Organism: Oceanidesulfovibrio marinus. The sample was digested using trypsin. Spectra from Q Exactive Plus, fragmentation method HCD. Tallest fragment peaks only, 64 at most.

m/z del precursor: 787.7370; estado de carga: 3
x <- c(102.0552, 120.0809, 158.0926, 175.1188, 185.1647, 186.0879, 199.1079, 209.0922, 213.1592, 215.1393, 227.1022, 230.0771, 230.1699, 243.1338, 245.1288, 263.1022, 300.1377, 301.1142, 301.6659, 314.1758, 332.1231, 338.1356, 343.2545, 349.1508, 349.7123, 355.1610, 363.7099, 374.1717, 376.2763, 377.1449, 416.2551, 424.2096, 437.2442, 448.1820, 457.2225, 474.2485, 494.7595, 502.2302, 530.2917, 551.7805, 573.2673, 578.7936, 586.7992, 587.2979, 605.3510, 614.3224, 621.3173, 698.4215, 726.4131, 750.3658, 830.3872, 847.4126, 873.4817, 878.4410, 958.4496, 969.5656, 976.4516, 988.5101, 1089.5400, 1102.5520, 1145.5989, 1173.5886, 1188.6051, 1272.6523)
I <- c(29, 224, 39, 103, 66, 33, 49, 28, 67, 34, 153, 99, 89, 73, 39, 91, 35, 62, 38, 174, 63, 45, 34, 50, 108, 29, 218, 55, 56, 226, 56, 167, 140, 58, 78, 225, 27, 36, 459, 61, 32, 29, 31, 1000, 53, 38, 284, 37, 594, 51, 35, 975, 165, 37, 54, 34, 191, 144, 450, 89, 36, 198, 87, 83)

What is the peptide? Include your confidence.
[TMT6plex]-WNPVFDNAVLEPEFPMAR, 0.99

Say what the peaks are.
102.0552 [imm E]; 120.0809 [imm F]; 158.0926 [y1-NH3]; 175.1188 [y1]; 185.1647 [internal VL-CO]; 186.0879 [internal NA]; 199.1079 [internal EP-CO]; 209.0922 [internal EP-H2O]; 213.1592 [internal VL]; 215.1393 [internal LE-CO]; 227.1022 [internal EP]; 230.0771 [internal DN]; 230.1699 [tag ion]; 243.1338 [internal LE]; 245.1288 [internal FP]; 263.1022 [internal FD]; 300.1377 [internal PMA]; 301.1142 [internal DNA]; 374.1717 [internal PEF]; 377.1449 [internal FDN]; 424.2096 [y7++]; 448.1820 [internal FDNA]; 457.2225 [y4-NH3]; 474.2485 [y4]; 530.2917 [b2]; 573.2673 [internal PVFDN]; 621.3173 [y5]; 698.4215 [a4]; 726.4131 [b4]; 750.3658 [y6]; 830.3872 [y7-NH3]; 847.4126 [y7]; 873.4817 [b5]; 958.4496 [y8-H2O]; 976.4516 [y8]; 988.5101 [b6]; 1089.5400 [y9]; 1102.5520 [b7]; 1145.5989 [a8]; 1173.5886 [b8]; 1188.6051 [y10]; 1272.6523 [b9]

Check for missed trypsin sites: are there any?
No site was missed.

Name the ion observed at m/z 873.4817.
The ion at m/z 873.4817 is b5, corresponding to the first 5 residues (WNPVF), charge 1+.